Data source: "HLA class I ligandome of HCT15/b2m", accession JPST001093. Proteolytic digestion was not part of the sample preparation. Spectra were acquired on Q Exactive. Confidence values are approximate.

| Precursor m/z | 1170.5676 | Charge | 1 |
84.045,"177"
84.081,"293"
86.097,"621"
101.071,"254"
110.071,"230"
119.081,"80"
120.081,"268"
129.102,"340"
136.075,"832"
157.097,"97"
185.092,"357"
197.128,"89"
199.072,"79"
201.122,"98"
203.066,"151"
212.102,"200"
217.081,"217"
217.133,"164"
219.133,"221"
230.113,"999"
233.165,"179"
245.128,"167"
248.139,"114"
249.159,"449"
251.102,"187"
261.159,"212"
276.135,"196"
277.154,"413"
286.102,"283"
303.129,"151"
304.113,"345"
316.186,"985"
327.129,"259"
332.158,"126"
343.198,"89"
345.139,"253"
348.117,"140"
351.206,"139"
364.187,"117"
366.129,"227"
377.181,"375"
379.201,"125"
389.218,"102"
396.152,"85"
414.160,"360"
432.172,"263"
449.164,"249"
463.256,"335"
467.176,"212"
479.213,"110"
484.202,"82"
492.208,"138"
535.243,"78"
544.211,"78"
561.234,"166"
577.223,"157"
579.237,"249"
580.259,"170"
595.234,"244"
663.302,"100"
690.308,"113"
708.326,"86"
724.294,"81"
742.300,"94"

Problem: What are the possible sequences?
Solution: IYSDTQFPSL
Posterior probability: 99%

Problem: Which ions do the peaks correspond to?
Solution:
84.045  immonium Q-17
86.097  immonium L/I
101.071  immonium Q
120.081  immonium F
136.075  immonium Y
201.122  y2-18
219.133  y2
249.159  a2
277.154  b2
286.102  internal SDT-18
304.113  internal SDT
316.186  y3
327.129  internal DTQ-18
332.158  internal FPS
345.139  internal DTQ
348.117  internal YSD-18
364.187  b3
366.129  internal YSD
377.181  internal TQF
432.172  internal SDTQ
463.256  y4
467.176  internal YSDT
479.213  b4
492.208  internal DTQF
580.259  b5
690.308  b6-18
708.326  b6

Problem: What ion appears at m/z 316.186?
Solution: What appears at m/z 316.186 is y3, namely the last 3 residues (PSL), charge 1+.

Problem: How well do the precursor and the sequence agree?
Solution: -0.1 ppm, based on a calculated m/z of 1170.5677.

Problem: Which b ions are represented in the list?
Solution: b2, b3, b4, b5 and b6.

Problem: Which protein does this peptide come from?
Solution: Protein CDV3 homolog (CDV3, Q9UKY7), residues 189 to 198.